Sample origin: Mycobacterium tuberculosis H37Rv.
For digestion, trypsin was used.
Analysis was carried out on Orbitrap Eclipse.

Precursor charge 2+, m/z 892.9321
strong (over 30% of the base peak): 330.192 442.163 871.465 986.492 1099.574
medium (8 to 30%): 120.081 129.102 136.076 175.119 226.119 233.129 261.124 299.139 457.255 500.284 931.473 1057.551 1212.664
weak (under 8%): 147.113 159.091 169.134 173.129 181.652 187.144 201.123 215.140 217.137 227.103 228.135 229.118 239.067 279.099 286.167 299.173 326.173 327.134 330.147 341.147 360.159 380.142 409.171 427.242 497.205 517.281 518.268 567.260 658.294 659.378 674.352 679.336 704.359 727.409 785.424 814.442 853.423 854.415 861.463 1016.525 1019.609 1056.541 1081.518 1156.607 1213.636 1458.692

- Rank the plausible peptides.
  YYDMLLDGSGGLPLDR
Match probability: 0.99

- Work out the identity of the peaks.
  y1 +R at 175.119; y4 +PLD at 500.284; y7 +GGL at 727.409; y8 +S at 814.442; y9 +G at 871.465; y10 +D at 986.492; y11 +L at 1099.574; y12 +L at 1212.664; b2 +YY at 327.134; b3 +D at 442.163; a2 at 299.139; internal-GGL at 228.135; internal-PLD at 326.173; internal-DML at 360.159; Y immonium at 136.076

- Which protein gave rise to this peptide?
  Putative lipoprotein LppW (lppW, P9WK67), residues 205 to 220.